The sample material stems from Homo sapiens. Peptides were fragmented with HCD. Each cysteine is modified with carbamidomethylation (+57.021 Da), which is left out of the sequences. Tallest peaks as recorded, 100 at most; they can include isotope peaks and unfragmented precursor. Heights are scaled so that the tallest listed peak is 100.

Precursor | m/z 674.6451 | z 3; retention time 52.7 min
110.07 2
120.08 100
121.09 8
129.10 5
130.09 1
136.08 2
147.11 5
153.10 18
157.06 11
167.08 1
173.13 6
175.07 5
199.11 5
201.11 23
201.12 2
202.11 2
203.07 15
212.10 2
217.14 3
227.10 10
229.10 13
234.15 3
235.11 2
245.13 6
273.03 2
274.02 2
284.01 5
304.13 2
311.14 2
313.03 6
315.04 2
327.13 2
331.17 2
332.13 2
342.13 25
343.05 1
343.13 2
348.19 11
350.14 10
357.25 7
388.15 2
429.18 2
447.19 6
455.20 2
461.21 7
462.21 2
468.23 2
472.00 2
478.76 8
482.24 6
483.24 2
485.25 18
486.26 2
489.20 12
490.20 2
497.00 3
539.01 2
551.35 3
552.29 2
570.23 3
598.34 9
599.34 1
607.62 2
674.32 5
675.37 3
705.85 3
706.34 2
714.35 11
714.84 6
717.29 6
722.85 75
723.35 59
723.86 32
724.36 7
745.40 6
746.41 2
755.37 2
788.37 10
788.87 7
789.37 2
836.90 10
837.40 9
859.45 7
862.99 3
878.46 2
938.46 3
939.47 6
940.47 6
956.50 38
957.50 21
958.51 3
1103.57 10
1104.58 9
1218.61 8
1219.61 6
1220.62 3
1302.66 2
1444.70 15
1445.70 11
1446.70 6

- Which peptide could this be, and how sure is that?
  SDFPMPEDFPNFLHNSK (99%)

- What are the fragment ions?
  110.07 is immonium H | 120.08 is immonium F | 121.09 is immonium F 13C | 129.10 is y(1)-H2O | 130.09 is y(1)-NH3 | 147.11 is y(1) | 175.07 is a(2) | 199.11 is PE-CO internal | 201.11 is PM-CO internal | 202.11 is PM-CO internal 13C | 203.07 is b(2) | 212.10 is PN internal | 217.14 is FP-CO internal | 227.10 is PE internal | 229.10 is PM internal | 234.15 is y(2) | 245.13 is FP internal | 331.17 is y(3)-NH3 | 332.13 is b(3)-H2O | 342.13 is PED internal | 343.13 is PED internal 13C | 348.19 is y(3) | 350.14 is b(3) | 429.18 is b(4)-H2O | 447.19 is b(4) | 455.20 is PMPE internal | 468.23 is y(4)-NH3 | 478.76 is y(8)(2+) | 485.25 is y(4) | 486.26 is y(4) 13C | 489.20 is PEDF internal | 490.20 is PEDF internal 13C | 552.29 is y(9)(2+) | 570.23 is PMPED internal | 598.34 is y(5) | 599.34 is y(5) 13C | 714.35 is y(12)-NH3(2+) | 717.29 is PMPEDF internal | 722.85 is y(12)(2+) | 723.35 is y(12)(2+) 13C | 723.86 is y(12)(2+) 13C2 | 724.36 is y(12)(2+) 13C3 | 745.40 is y(6) | 746.41 is y(6) 13C | 788.37 is y(13)(2+) | 788.87 is y(13)(2+) 13C | 789.37 is y(13)(2+) 13C2 | 836.90 is y(14)(2+) | 837.40 is y(14)(2+) 13C | 859.45 is y(7) | 939.47 is y(8)-NH3 | 940.47 is y(8)-NH3 13C | 956.50 is y(8) | 957.50 is y(8) 13C | 958.51 is y(8) 13C2 | 1103.57 is y(9) | 1104.58 is y(9) 13C | 1218.61 is y(10) | 1219.61 is y(10) 13C | 1220.62 is y(10) 13C2 | 1444.70 is y(12) | 1445.70 is y(12) 13C | 1446.70 is y(12) 13C2

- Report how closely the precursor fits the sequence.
  Since the calculated m/z is 674.6402, the error works out to +7.2 ppm.

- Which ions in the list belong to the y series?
  y1, y2, y3, y4, y5, y6, y7, y8, y9, y10, y12, y13 and y14.

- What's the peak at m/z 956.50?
  m/z 956.50 corresponds to y(8), i.e. the last 8 residues (PNFLHNSK), charge 1+.